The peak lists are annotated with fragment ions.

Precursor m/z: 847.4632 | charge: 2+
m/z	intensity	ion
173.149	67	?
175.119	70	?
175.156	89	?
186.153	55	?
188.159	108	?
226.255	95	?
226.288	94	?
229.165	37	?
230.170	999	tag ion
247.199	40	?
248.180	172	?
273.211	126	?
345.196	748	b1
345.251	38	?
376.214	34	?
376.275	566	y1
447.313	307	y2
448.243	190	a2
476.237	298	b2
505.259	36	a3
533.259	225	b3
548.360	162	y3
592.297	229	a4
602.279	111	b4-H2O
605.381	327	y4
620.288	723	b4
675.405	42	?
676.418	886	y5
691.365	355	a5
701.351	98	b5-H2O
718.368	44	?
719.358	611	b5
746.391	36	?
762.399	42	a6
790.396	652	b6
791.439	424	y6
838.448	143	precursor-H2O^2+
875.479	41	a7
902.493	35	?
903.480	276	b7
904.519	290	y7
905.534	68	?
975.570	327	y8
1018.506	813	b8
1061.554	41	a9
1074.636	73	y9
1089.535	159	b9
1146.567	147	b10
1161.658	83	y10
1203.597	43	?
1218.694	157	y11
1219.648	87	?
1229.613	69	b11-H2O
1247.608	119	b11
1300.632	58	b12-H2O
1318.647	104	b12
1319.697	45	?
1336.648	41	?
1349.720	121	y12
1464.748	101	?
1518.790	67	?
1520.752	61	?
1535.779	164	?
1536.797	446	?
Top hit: [+229.1629]-DMGSVALDAGTAK[+229.1629] - 0.99
Mods: a TMT 6/10/11-plex tag on the N-terminus and a TMT 6/10/11-plex tag on K13 | Molecular formula: C66[13C]8H126N16[15N]2O24S | Theoretical neutral mass: 1692.9122 Da | Precursor error: -0.2 ppm | Explained intensity: 83% | Protein match: GPN-loop GTPase 1 (GPN1, Q9HCN4) | Protein positions: 298-310 | Protein's organism: Homo sapiens | Order taken from the database: none

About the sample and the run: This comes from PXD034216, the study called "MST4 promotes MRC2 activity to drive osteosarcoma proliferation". The sample was obtained from Homo sapiens. Sample details: strain: SaOS-2; material: osteosarcoma cells; tmt mix: MST4 overexpression and empty vector control, three replicates each. Peptides were generated by digestion with trypsin. Instrument: Orbitrap Fusion; fragmentation: HCD.